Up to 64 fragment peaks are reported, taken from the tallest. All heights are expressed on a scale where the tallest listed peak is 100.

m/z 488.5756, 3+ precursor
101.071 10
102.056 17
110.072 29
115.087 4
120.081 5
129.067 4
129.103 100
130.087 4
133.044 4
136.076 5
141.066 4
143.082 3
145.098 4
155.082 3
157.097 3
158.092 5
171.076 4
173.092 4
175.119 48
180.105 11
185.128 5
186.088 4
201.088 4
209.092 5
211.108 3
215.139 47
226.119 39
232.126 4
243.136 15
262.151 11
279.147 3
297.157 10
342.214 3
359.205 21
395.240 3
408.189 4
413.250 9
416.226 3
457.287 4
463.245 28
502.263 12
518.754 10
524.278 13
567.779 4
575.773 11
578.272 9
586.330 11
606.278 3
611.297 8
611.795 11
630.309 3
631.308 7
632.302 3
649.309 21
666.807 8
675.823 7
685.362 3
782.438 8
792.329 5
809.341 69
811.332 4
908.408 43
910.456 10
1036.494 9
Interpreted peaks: y1 175.119; y3 463.245; y3++ 232.126; y4 578.272; y5 649.309; y6 809.341; y7 908.408; y8 1036.494; y8++ 518.754; y9++ 575.773; y10++ 611.297; y11++ 675.823; b2 243.136; y1-NH3 158.092; y11-H2O++ 666.807; a2 215.139; internal EA-CO 173.092; internal AN 186.088; internal EA 201.088; internal NKV 342.214; internal ANKV 413.250; immonium E 102.056; immonium C(cam) 133.044; y10++ isotope 611.795
Top candidate: LEANKVC[+57.0215]ADC[+57.0215]KR
Estimated probability: 99%
Alternative assignments: none in contention
Monoisotopic mass: 1462.7021 Da
Share of listed intensity explained: 50%
Backbone bonds with an ion: 10 of 11
Protein match: Stromal membrane-associated protein (NCU03890, Q7RZD7)
Precursor neutral mass: 1462.705 Da
Residues whose order the peaks leave open: C10-K11

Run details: Biological source: Neurospora crassa. Experimental condition: strain: FGSC 2489; genotype: wild type; medium: Vogel's salts, pre-grown on 2% sucrose; treatment: D-galacturonic acid + L-rhamnose; dose: 1 mM each; time: 2 minute. Digested with trypsin. Recorded on Q Exactive.